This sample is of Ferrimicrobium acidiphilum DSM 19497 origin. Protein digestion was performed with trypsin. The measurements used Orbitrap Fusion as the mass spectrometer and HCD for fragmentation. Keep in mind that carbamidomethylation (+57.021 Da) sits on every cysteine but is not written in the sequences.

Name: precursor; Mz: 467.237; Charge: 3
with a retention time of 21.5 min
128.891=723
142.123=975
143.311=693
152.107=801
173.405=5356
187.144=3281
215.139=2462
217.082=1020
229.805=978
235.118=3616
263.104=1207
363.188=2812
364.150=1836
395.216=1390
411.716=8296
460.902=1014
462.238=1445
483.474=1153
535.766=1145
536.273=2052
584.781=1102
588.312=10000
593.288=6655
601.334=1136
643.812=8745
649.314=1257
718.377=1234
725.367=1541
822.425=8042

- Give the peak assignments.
  187.144 [a(2)], 215.139 [b(2)], 217.082 [int(TD)], 235.118 [int(PH)], 263.104 [int(DF)], 363.188 [y(6)(2+)], 364.150 [int(TDF)], 411.716 [y(7)(2+)], 462.238 [y(8)(2+)], 535.766 [y(9)(2+)], 584.781 [y(10)-NH3(2+)], 588.312 [y(5)], 593.288 [y(10)(2+)], 643.812 [y(11)(2+)], 725.367 [y(6)], 822.425 [y(7)]

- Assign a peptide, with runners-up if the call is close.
  LTDFTPHPTNTR
How sure: 0.99
Runners-up: none in contention

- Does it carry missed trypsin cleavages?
  No missed cleavages.

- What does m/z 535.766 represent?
  For m/z 535.766, the assignment is y(9)(2+): the last 9 residues (FTPHPTNTR), charge 2+.

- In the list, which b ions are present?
  b2.

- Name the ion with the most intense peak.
  The signal at m/z 588.312 is annotated y(5): the last 5 residues (PTNTR), charge 1+.